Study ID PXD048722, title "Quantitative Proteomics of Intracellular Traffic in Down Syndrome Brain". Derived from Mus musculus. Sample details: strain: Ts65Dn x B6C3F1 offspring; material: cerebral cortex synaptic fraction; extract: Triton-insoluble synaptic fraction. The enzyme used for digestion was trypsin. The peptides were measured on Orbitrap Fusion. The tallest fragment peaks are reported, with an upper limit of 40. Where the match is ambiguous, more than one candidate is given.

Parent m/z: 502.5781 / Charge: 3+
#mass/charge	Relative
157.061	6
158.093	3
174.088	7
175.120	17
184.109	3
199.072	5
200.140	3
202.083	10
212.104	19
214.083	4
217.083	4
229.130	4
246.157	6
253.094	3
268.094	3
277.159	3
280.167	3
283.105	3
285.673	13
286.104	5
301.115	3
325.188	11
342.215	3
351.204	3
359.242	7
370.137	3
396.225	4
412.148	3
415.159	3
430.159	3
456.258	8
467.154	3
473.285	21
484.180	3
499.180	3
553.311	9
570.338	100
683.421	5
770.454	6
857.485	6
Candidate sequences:
* NSSGSSESSLPNLAR (99%)
Modified residues: none | Molecular formula: C59H100N20O26 | Backbone bonds with an ion: 9 of 14 | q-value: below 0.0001 | Taxon: Mus musculus | Residues whose order the peaks leave open: N1-S2, S3-E7
Labelled peaks:
175.120 → y1
246.157 → y2
359.242 → y3
473.285 → y4
570.338 → y5
285.673 → y5(2+)
683.421 → y6
342.215 → y6(2+)
770.454 → y7
857.485 → y8
202.083 → b2
158.093 → y1-NH3
229.130 → y2-NH3
456.258 → y4-NH3
553.311 → y5-NH3
277.159 → y5-NH3(2+)
415.159 → b5-H2O
174.088 → a2
184.109 → internal PN-CO
199.072 → internal SE-H2O
212.104 → internal PN
217.083 → internal SE
325.188 → internal LPN
396.225 → internal PNLA